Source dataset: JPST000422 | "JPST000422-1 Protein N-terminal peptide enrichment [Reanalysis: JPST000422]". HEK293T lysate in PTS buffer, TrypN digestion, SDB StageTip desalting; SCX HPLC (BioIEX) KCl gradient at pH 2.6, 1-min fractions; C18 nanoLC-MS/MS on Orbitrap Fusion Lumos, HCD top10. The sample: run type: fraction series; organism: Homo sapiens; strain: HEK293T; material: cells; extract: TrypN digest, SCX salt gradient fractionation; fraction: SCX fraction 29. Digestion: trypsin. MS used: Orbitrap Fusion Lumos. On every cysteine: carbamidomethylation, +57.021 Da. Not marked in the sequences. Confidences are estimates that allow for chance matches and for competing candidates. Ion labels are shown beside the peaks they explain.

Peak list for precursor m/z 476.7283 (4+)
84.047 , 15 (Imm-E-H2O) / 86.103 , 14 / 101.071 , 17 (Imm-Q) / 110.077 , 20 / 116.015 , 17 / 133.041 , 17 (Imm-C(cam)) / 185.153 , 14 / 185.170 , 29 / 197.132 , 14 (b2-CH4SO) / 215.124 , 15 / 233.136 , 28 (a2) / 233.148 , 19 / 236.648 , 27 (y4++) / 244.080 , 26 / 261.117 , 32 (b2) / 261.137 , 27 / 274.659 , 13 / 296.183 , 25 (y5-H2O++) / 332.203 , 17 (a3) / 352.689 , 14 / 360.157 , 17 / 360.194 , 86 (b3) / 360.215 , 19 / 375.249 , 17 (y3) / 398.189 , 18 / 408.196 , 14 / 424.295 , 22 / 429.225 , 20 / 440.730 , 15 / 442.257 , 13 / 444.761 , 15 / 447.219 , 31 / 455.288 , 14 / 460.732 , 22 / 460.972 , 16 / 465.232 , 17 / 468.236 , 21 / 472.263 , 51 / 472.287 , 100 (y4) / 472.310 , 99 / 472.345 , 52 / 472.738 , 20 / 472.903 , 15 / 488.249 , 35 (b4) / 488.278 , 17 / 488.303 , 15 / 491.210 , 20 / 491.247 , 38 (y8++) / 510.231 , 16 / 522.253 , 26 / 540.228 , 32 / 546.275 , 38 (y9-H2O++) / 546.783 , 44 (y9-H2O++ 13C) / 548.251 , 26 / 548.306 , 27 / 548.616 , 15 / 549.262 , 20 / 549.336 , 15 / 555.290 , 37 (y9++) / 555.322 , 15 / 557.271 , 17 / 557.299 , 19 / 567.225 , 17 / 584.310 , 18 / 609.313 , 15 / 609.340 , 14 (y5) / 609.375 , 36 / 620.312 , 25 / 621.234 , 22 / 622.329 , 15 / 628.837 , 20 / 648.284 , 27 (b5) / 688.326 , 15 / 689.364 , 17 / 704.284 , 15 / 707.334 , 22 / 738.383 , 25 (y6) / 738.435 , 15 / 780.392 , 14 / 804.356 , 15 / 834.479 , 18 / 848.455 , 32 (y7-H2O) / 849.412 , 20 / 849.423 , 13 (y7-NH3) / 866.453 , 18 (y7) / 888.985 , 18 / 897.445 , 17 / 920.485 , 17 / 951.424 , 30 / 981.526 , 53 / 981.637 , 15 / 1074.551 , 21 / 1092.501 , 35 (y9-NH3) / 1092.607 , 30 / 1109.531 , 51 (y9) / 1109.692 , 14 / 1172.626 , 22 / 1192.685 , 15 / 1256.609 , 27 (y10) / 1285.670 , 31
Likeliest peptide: M[+15.9949]LVQCM[+15.9949]QDQEHPSIR 99%
Chemical formula: C76H126N24O27S3 | Calculated monoisotopic mass: 1902.8386 Da | Explained intensity: 34% | Cleavages seen: 11 of 14 | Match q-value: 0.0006 | Residues whose order the peaks leave open: M1-L2, S13-R15